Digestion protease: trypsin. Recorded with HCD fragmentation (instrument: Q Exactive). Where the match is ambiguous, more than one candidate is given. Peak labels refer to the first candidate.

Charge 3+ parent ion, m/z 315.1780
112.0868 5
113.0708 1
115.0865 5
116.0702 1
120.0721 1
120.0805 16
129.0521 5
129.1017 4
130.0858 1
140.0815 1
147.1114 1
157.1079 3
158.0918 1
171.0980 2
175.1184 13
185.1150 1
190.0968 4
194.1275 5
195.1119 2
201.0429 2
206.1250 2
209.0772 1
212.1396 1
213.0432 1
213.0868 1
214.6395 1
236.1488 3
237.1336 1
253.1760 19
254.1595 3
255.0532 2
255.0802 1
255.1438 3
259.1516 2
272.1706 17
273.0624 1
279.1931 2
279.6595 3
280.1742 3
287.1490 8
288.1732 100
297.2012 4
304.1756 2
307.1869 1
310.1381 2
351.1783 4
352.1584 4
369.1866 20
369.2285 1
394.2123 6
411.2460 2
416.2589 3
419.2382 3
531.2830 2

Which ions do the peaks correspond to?
175.12 is y1 | 272.17 is y2 | 214.64 is y3²⁺ | 288.17 is y4²⁺ | 394.21 is y6²⁺ | 254.16 is b2 | 369.19 is b3 | 157.11 is y1-H2O | 158.09 is y1-NH3 | 255.14 is y2-NH3 | 411.25 is y3-NH3 | 206.13 is y3-NH3²⁺ | 279.66 is y4-NH3²⁺ | 236.15 is b2-H2O | 237.13 is b2-NH3 | 351.18 is b3-H2O | 352.16 is b3-NH3 | 213.09 is int. PD | 304.18 is int. FR | 112.09 is imm. R-NH3 | 120.08 is imm. F

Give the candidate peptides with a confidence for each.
{"RPDFRPR": "99%"}

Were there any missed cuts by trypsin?
There are none.

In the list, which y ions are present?
y1, y2, y3, y4 and y6.